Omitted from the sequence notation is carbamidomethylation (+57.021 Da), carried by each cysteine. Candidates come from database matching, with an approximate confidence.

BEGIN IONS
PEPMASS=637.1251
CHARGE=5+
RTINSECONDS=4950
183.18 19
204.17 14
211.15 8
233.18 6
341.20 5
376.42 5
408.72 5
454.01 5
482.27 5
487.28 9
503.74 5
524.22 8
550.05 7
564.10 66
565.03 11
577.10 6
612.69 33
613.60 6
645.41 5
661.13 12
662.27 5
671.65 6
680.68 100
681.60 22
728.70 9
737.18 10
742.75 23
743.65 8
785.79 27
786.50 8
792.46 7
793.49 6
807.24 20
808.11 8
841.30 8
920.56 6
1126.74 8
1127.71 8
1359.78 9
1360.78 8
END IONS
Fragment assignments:
y11++ 680.68
b10++ 564.10
b11++ 612.69
y13++ 785.79
b13++ 742.75
b14++ 807.24
y2 204.17
b12++ 661.13
y12++ 737.18
y11 1359.78
b10 1126.74
y11 M+1 1360.78
y13+++ 524.22
a2 233.18
y7 920.56
y4 482.27
y5 645.41
Rank 1: FLEHKGPVFAPPYEPLPENVKFYYDGK 0.90
Modifications: none
Share of listed intensity explained: 66%
From protein: DNA topoisomerase 1 (TOP1, P11387)
Species: Homo sapiens
Observed mass: 3180.589 Da
Stretches of unproven order: F1-A10, P17-V20, K21-F22, Y24-D25, G26-K27

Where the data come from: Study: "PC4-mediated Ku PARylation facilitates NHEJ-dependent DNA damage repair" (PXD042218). Material from Homo sapiens was analysed. Protein digestion was performed with trypsin. Data were collected with HCD fragmentation on Orbitrap Fusion. Fragment masses are of low resolution, good to about 0.5 m/z.